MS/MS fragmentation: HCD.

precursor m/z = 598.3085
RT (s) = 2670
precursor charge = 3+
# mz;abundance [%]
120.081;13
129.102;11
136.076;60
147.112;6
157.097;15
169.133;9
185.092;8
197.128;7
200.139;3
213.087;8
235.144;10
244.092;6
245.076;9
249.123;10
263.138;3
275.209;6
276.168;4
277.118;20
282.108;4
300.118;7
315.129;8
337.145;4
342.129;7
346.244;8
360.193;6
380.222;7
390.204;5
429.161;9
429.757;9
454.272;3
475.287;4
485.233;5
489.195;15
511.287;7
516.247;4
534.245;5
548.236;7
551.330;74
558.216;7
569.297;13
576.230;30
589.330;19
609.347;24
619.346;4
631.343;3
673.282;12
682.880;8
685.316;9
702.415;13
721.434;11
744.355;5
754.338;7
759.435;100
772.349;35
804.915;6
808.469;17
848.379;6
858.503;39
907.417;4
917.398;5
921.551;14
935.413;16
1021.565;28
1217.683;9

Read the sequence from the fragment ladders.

The precursor m/z of 598.3085 at charge 3+ translates to a neutral mass of 1791.904 Da.

Stepping through the y ions from the C-terminus, beginning from water plus a proton (19.018):
y1 147.112: +128.094 = K
y2 275.209: +128.097 = K
y3 346.244: +71.035 = A
y4 475.287: +129.043 = E
y5 589.330: +114.043 = N
y6 702.415: +113.085 = L/I
y7 759.435: +57.020 = G
y8 858.503: +99.068 = V
y9 1021.565: +163.062 = Y
y11 1217.683: +196.118 = a mass that would fit P + V
The gap from the last y ion to the whole peptide (MH+) is 575.23, which corresponds to an unread stretch

The b ladder begins at 1.007 (a proton) and is read from the N-terminus:
b2 185.092: +184.085 = a mass that would fit P + S
b3 300.118: +115.026 = D
b4 429.161: +129.043 = E
b5 576.230: +147.069 = F
b6 673.282: +97.052 = P
b7 772.349: +99.067 = V
b8 935.413: +163.064 = Y

Reading, N- to C-terminus: <184.085>DEFPVYVGLNEAKK (unresolved stretches are given as masses). L is written for L/I.

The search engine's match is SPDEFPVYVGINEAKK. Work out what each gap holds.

Gap 184.085 -> SP (184.085)
Calculated mass 1791.904 Da; observed 1791.904 Da.

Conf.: very strong, 99%
Fragment assignments:
120.081 → F immonium
129.102 → y1-H2O
136.076 → Y immonium
147.112 → y1
157.097 → a2
169.133 → int PV-CO
185.092 → b2
197.128 → int PV
200.139 → int AK
213.087 → int PD
235.144 → int VY-CO
244.092 → int NE
245.076 → int DE
249.123 → int EF-CO
263.138 → int VY
275.209 → y2
277.118 → int EF
282.108 → b3-H2O
300.118 → b3
315.129 → int NEA
342.129 → int PDE
346.244 → y3
360.193 → int PVY
380.222 → y7++
429.161 → b4
429.757 → y8++
475.287 → y4
489.195 → int PDEF
511.287 → y9++
548.236 → a5
558.216 → b5-H2O
569.297 → y15+++
576.230 → b5
589.330 → y5
609.347 → y11++
673.282 → b6
682.880 → y12++
685.316 → int PDEFPV
702.415 → y6
744.355 → a7
754.338 → b7-H2O
759.435 → y7
772.349 → b7
804.915 → y14++
858.503 → y8
907.417 → a8
917.398 → b8-H2O
935.413 → b8
1021.565 → y9
1217.683 → y11